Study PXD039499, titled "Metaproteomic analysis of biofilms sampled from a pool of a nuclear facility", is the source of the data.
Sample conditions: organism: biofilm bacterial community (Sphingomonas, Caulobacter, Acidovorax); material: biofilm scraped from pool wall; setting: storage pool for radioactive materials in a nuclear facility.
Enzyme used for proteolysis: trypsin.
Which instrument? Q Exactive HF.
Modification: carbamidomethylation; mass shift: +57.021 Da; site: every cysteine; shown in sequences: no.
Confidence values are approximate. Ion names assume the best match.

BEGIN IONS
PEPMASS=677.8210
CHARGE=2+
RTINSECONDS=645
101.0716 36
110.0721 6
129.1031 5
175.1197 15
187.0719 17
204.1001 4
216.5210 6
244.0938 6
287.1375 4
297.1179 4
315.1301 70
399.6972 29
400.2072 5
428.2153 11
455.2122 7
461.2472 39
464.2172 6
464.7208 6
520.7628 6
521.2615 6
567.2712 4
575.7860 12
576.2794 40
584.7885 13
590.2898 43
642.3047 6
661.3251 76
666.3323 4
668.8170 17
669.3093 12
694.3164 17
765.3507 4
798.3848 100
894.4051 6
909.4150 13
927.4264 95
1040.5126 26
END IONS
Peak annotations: y1 +R = 175.1197, y5 = 461.2472, y6 +E = 590.2898, y7 +A = 661.3251, y8 +H = 798.3848, y8^2 = 399.6972, y9 +E = 927.4264, y9^2 = 464.2172, y10 +I = 1040.5126, y10^2 = 520.7628, y11^2 +Q = 584.7885, y12^2 +D = 642.3047, b2 +AD = 187.0719, b3 +Q = 315.1301, b4 +I = 428.2153, b6 +EH = 694.3164, b7 +A = 765.3507, b8 +E = 894.4051, y9-H2O = 909.4150, y9-H2O^2 = 455.2122, y11-H2O^2 = 575.7860, y11-NH3^2 = 576.2794, b3-H2O = 297.1179, a3 = 287.1375, parent-H2O^2 = 668.8170, parent-NH3^2 = 669.3093, int. DQ = 244.0938, immonium Q = 101.0716, immonium H = 110.0721, y9^2 13C = 464.7208, y10^2 13C = 521.2615
Top hit: ADQIEHAEGGATR [very strong, 99%]
Elemental formula: C54H87N19O22; Monoisotopic mass: 1353.6273 Da; Mass error: +0.1 ppm; Intensity explained: 96%; Bonds covered: 9 of 12; Precursor neutral mass: 1353.627 Da; Order taken from the database: G9-T12